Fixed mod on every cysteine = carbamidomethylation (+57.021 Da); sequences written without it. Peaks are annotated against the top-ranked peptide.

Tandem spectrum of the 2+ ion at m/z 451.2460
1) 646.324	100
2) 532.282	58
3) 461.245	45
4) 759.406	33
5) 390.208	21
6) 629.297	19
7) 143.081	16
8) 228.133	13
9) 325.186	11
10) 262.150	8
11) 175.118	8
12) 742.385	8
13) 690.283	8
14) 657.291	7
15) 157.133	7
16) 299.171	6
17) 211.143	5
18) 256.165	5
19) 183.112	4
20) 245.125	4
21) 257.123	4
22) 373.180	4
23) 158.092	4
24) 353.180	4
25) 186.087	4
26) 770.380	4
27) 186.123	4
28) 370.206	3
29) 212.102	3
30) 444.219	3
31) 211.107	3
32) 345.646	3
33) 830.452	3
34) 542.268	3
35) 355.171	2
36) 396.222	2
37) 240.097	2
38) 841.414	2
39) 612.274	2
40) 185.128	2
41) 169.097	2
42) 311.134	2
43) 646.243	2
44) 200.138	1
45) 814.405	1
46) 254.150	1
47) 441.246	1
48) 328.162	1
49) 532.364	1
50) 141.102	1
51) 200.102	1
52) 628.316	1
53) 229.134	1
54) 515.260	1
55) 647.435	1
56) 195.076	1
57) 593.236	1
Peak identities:
175.118: y1
262.150: y2
390.208: y3
461.245: y4
532.282: y5
646.324: y6
759.406: y7
830.452: y8
143.081: b2
256.165: b3
370.206: b4
441.246: b5
158.092: y1-17
245.125: y2-17
373.180: y3-17
444.219: y4-17
515.260: y5-17
628.316: y6-18
629.297: y6-17
742.385: y7-17
353.180: b4-17
157.133: internal AL-28
185.128: internal AL
186.087: internal NA
200.102: internal AQ
200.138: internal LN-28
228.133: internal LN
257.123: internal NAA
299.171: internal ALN
Plausible peptides:
* AALNAAQSR 99%
PTMs: none
Theoretical neutral mass: 900.4777 Da
Mass error: -0.3 ppm
Matched intensity: 83%
Cleavages seen: 8 of 8
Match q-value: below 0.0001
Observed mass: 900.477 Da
Stretches of unproven order: none

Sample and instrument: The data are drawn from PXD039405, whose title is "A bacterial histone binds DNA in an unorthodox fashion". Sample details: organism: Bdellovibrio bacteriovorus; material: cells; extract: whole cell extract; method: Q Exactive, HCD, 120 min gradient. The digestion used trypsin. Ions fragmented via HCD.